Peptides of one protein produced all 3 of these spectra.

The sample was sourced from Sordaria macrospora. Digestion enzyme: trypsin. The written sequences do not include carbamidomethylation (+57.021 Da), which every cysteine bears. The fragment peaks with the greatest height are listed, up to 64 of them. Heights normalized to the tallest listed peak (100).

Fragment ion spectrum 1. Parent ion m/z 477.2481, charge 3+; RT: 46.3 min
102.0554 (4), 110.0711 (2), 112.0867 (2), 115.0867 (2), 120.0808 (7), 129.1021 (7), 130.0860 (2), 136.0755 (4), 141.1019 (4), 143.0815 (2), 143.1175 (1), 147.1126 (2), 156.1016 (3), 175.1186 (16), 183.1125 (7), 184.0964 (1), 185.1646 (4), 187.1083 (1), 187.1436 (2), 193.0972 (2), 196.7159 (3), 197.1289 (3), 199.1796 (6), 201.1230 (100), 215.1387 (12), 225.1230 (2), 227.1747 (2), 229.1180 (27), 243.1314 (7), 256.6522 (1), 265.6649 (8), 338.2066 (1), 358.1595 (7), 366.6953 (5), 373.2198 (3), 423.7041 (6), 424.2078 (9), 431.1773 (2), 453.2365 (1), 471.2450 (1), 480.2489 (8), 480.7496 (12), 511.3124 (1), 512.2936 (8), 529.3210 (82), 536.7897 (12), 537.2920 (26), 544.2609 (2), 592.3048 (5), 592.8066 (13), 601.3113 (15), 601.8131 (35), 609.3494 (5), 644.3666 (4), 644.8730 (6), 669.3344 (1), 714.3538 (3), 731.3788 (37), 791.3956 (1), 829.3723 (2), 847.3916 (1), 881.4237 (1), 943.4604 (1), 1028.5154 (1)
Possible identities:
1) DLELLDSDPTRR (confidence 0.99)
What each peak is: 102.0554 immonium E, 112.0867 immonium R-NH3, 175.1186 y1, 199.1796 int LL-CO, 201.1230 a2, 215.1387 int LE-CO, 225.1230 int LE-H2O, 227.1747 int LL, 229.1180 b2, 243.1314 int LE, 256.6522 y4-NH3^2, 358.1595 b3, 423.7041 y7^2, 431.1773 int LDSD, 453.2365 b4-H2O, 471.2450 b4, 480.2489 y8^2, 511.3124 y4-H2O, 512.2936 y4-NH3, 529.3210 y4, 536.7897 y9^2, 592.3048 y10-H2O^2, 601.3113 y10^2, 714.3538 y6-NH3, 731.3788 y6, 829.3723 y7-NH3

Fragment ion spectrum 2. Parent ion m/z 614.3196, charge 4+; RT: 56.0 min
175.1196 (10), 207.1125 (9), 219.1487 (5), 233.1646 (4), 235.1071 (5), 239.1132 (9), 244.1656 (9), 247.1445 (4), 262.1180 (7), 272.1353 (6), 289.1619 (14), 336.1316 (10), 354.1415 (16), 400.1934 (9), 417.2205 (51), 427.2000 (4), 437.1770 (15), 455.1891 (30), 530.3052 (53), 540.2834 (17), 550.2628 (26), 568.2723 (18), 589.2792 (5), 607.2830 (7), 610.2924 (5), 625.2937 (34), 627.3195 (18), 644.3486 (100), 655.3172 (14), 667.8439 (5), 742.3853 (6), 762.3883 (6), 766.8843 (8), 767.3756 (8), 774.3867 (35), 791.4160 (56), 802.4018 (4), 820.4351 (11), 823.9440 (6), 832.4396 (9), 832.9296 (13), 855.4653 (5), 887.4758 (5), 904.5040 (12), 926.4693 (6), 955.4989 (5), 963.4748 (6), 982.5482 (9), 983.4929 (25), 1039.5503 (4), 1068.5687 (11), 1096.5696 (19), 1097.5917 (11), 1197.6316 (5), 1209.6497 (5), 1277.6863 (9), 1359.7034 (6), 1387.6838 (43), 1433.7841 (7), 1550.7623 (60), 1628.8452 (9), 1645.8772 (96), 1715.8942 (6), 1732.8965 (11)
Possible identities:
1) SEHTIGPSPDRPIYLFNLQNR (confidence 0.99)
What each peak is: 175.1196 y1, 239.1132 int HT, 262.1180 int FN, 272.1353 y2-NH3, 289.1619 y2, 336.1316 b3-H2O, 354.1415 b3, 400.1934 y3-NH3, 417.2205 y3, 437.1770 b4-H2O, 455.1891 b4, 530.3052 y4, 550.2628 b5-H2O, 568.2723 b5, 589.2792 b11^2, 607.2830 b6-H2O, 625.2937 b6, 627.3195 y5-NH3, 644.3486 y5, 742.3853 int PDRPIY, 766.8843 b14-H2O^2, 767.3756 b14-NH3^2, 774.3867 y6-NH3, 791.4160 y6, 887.4758 y7-NH3, 904.5040 y7, 1277.6863 y10, 1359.7034 a13, 1387.6838 b13, 1433.7841 y11, 1550.7623 b14, 1628.8452 y13-NH3, 1645.8772 y13, 1715.8942 y14-NH3, 1732.8965 y14

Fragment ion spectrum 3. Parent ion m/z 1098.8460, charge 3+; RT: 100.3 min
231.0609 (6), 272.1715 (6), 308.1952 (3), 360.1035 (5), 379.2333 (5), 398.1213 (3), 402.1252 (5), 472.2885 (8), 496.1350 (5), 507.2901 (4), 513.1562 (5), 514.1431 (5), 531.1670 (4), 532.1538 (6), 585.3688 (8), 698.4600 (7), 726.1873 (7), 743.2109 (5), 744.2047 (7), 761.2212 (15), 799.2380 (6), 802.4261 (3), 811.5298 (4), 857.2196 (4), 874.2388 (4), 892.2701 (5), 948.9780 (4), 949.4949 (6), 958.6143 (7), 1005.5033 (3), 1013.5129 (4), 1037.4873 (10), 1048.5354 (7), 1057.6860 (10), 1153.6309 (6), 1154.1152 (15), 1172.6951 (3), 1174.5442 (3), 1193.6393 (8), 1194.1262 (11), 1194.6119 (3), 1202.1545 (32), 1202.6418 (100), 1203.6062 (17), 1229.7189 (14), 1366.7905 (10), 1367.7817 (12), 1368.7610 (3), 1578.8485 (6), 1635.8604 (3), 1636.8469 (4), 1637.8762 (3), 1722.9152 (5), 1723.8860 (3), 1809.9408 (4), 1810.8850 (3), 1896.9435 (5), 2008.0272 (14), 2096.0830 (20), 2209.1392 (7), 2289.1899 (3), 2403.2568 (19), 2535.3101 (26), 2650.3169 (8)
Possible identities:
1) DDEGDNDMPPLAQSSSGPDHGDVFLLLSLPR (confidence 0.99)
What each peak is: 231.0609 b2, 272.1715 y2, 308.1952 int PPL, 360.1035 b3, 379.2333 int PPLA, 402.1252 int GDND, 472.2885 y4, 507.2901 int PPLAQ, 514.1431 b5-H2O, 532.1538 b5, 585.3688 y5, 698.4600 y6, 743.2109 b7-H2O, 744.2047 b7-NH3, 761.2212 b7, 811.5298 y7, 874.2388 b8-H2O, 892.2701 b8, 948.9780 y18^2, 958.6143 y8, 1048.5354 y20^2, 1057.6860 y9, 1153.6309 y22^2, 1172.6951 y10, 1193.6393 y23-NH3^2, 1202.1545 y23^2, 1229.7189 y11, 1366.7905 y12, 1578.8485 y14, 1635.8604 y15, 1722.9152 y16, 1809.9408 y17, 1896.9435 y18, 2008.0272 y19-NH3, 2096.0830 y20, 2209.1392 y21, 2289.1899 y22-NH3, 2403.2568 y23

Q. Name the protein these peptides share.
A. AAR2 protein (SMACR_02118, A0A8S8ZG97).

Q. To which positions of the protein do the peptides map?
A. DDEGDNDMPPLAQSSSGPDHGDVFLLLSLPR (7-37), DLELLDSDPTRR (224-235), SEHTIGPSPDRPIYLFNLQNR (337-357).

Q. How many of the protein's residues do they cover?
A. The protein has 454 residues and they cover 64 of them (14%).